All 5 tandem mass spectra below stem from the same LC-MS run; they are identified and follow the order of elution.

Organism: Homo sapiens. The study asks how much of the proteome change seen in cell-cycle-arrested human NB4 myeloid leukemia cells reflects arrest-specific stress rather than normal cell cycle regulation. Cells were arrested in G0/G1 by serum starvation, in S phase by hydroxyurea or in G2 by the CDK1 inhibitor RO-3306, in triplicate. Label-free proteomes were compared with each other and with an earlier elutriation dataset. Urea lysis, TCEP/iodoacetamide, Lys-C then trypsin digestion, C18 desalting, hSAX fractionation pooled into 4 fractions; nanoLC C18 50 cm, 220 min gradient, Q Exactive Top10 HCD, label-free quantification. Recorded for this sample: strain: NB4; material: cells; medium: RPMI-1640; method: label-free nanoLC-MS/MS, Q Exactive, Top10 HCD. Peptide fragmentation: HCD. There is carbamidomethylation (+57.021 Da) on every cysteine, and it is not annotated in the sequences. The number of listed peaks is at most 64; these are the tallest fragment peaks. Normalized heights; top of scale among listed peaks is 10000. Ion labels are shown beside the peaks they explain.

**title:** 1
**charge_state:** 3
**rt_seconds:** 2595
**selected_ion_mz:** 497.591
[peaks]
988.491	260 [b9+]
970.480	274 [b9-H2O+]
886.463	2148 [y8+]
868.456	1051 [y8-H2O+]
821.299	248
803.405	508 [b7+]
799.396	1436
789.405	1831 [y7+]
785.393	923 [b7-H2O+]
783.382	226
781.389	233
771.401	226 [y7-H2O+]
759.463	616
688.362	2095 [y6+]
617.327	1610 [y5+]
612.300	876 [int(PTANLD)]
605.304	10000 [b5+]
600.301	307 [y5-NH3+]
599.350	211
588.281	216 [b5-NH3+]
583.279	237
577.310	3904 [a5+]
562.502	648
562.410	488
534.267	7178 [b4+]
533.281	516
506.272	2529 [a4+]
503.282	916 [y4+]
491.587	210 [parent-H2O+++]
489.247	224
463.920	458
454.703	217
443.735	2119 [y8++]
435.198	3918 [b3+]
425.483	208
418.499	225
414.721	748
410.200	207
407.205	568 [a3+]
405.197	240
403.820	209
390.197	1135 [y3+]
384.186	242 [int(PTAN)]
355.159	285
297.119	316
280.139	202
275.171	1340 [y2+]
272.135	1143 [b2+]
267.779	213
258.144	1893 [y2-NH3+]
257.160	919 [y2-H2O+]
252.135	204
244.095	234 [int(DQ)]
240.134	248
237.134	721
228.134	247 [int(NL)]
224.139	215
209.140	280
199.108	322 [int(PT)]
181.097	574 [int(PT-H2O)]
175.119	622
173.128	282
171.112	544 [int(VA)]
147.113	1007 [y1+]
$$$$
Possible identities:
  RDYVAPTANLDQK: 99%
Theoretical neutral mass: 1489.7525 Da

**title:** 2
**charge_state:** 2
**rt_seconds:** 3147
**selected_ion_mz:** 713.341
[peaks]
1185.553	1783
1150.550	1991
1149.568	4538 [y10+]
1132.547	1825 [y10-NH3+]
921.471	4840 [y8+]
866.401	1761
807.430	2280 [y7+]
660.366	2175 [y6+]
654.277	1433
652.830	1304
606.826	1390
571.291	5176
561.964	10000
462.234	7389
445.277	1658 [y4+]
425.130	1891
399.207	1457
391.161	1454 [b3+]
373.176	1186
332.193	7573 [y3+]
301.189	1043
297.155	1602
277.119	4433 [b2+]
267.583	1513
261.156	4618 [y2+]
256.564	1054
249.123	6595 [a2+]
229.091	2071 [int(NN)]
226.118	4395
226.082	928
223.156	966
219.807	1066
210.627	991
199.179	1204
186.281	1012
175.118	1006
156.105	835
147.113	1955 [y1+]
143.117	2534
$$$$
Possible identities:
  FENNNFNTIANK: 99%
Theoretical neutral mass: 1424.6684 Da

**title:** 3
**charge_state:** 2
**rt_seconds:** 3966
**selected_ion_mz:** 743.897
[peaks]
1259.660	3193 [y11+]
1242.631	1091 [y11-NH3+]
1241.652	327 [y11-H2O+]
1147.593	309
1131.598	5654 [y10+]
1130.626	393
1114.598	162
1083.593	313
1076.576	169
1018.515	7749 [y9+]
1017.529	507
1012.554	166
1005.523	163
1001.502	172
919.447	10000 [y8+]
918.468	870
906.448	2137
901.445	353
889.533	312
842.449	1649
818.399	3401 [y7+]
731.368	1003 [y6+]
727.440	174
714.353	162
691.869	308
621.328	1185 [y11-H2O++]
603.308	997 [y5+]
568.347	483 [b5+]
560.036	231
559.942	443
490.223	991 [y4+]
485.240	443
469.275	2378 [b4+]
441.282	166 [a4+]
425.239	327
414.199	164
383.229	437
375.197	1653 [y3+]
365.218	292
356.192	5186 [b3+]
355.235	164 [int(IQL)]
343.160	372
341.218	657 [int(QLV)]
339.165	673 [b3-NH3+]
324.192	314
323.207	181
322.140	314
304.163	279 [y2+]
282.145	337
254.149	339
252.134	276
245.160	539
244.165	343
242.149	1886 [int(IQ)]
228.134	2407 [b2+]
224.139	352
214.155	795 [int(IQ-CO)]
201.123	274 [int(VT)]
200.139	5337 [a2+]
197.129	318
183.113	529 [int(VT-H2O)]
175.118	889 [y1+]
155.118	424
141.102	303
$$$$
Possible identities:
  NIQLVTSQIDAQ[Deamidated]R: 99%
Theoretical neutral mass: 1485.7787 Da

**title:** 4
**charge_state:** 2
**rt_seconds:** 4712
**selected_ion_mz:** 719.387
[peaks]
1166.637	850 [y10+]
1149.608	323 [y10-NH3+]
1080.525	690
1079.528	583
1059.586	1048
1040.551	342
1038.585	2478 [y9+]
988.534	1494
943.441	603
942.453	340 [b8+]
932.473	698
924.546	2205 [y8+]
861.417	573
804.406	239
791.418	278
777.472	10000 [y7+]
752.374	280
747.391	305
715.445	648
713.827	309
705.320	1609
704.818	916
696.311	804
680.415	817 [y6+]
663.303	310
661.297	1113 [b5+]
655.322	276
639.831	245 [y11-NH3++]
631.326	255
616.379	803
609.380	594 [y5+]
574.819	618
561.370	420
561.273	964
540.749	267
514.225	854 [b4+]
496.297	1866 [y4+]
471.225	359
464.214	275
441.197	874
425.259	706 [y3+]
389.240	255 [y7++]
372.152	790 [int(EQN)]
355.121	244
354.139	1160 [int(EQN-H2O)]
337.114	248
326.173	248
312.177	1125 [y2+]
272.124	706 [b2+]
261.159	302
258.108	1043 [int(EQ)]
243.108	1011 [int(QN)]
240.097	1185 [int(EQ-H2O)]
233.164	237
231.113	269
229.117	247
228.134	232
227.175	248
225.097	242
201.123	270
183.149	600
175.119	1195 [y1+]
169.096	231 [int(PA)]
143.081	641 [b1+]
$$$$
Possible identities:
  [Carbamyl]-VEQNFPAIAIHR: 90%
Theoretical neutral mass: 1436.7524 Da

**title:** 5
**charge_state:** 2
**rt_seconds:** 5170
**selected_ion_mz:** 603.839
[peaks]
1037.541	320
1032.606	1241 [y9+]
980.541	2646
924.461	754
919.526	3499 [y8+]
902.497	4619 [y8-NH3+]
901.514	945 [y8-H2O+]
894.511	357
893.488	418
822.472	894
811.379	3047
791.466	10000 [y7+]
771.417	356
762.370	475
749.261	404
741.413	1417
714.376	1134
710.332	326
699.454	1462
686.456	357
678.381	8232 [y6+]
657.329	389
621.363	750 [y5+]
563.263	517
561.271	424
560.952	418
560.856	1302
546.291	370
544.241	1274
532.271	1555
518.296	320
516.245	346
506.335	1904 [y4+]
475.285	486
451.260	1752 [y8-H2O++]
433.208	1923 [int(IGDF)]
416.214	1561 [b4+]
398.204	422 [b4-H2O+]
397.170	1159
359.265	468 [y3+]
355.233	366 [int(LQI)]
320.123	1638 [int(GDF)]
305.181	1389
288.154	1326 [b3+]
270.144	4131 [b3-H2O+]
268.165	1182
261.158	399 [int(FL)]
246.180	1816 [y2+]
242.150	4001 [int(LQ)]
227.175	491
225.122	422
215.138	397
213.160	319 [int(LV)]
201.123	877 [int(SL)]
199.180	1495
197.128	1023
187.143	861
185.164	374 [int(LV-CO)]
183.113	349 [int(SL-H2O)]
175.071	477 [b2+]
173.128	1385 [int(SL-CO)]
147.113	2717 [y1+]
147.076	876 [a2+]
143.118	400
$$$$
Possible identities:
  SSLQIGDFLVK: 99%
Theoretical neutral mass: 1205.6656 Da